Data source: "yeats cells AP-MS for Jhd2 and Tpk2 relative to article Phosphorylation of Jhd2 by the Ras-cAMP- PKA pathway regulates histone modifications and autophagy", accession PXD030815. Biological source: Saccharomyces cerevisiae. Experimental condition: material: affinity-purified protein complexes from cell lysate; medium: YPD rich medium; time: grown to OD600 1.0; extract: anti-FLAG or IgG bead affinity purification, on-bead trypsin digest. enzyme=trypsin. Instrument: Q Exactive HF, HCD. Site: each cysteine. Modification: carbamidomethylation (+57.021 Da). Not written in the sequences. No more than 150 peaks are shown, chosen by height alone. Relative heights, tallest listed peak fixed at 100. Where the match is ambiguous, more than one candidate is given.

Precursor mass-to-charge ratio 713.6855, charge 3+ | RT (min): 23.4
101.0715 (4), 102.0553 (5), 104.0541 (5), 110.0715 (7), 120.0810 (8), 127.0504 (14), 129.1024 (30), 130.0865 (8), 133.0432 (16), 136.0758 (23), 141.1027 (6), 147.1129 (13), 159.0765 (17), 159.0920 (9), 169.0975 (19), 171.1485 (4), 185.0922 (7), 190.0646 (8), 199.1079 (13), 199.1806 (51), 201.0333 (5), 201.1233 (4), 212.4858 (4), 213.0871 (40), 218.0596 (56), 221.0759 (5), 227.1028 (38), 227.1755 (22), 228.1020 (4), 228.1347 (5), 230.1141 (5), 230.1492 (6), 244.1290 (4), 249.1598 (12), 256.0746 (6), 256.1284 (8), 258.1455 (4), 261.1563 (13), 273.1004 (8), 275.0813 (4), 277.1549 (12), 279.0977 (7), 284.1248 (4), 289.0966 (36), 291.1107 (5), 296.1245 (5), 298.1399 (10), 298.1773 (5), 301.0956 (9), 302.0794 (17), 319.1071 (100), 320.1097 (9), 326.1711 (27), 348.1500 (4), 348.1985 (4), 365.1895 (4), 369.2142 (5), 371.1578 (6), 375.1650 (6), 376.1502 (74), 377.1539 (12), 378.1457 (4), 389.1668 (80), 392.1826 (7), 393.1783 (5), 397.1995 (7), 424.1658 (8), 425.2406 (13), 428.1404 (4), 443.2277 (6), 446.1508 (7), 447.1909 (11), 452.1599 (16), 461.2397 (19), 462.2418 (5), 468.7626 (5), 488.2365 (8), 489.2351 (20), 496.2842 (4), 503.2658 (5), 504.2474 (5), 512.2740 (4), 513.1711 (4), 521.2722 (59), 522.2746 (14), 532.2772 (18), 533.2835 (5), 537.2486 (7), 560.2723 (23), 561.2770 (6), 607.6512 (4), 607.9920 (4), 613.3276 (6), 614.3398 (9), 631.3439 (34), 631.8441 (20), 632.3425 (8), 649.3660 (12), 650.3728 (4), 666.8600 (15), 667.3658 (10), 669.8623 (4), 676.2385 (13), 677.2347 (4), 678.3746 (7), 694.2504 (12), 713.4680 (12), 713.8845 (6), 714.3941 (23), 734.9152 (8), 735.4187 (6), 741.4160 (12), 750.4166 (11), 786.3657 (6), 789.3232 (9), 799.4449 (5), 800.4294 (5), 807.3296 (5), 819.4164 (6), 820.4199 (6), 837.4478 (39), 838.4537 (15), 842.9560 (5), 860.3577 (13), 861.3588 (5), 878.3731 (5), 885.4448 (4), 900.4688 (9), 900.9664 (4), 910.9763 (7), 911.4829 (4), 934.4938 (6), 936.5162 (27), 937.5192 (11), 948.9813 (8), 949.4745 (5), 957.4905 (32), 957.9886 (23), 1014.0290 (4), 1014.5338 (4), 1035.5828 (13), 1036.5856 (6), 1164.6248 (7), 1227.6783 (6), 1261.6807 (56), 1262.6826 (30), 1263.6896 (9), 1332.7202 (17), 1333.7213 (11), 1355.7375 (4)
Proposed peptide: CGTPDYIAPEVVSTKPYNK
Estimated confidence: high, 99%
Modified residues: only the fixed ones
Molecular formula: C95H147N23O31S
Monoisotopic mass: 2138.0354 Da
Matched intensity: 54%
Bonds covered: 14 of 18
Stretches of unproven order: C1-G2, P4-Y6, P16-Y17
Ions assigned: 102.0553 E immonium, 129.1024 y(1)-H2O, 130.0865 y(1)-NH3, 133.0432 a(1), 136.0758 Y immonium, 147.1129 y(1), 190.0646 a(2), 218.0596 b(2), 244.1290 y(2)-NH3, 256.1284 internal GTP, 261.1563 y(2), 291.1107 a(3), 298.1399 internal APE, 301.0956 b(3)-H2O, 319.1071 b(3), 320.1097 b(3) iso1, 326.1711 internal PEV, 371.1578 internal GTPD, 375.1650 internal PYN, 376.1502 internal PDY, 377.1539 internal PDY iso1, 392.1826 internal DYI, 425.2406 internal PEVV, 468.7626 y(8)++, 489.2351 internal PDYI, 503.2658 y(4)-H2O, 504.2474 y(4)-NH3, 512.2740 internal PEVVS, 521.2722 y(4), 522.2746 y(4) iso1, 560.2723 internal PDYIA, 561.2770 internal PDYIA iso1, 607.6512 y(16)+++, 631.3439 y(11)++, 631.8441 y(11)++ iso1, 632.3425 y(11)++ iso2, 649.3660 y(5), 650.3728 y(5) iso1, 666.8600 y(12)++, 667.3658 y(12)++ iso1, 676.2385 b(6)-H2O, 694.2504 b(6), 750.4166 y(6), 789.3232 b(7)-H2O, 807.3296 b(7), 820.4199 y(7)-NH3, 837.4478 y(7), 838.4537 y(7) iso1, 860.3577 b(8)-H2O, 861.3588 b(8)-H2O iso1, 878.3731 b(8), 910.9763 y(16)++, 911.4829 y(16)++ iso1, 936.5162 y(8), 937.5192 y(8) iso1, 1035.5828 y(9), 1036.5856 y(9) iso1, 1164.6248 y(10), 1261.6807 y(11), 1262.6826 y(11) iso1, 1263.6896 y(11) iso2, 1332.7202 y(12), 1333.7213 y(12) iso1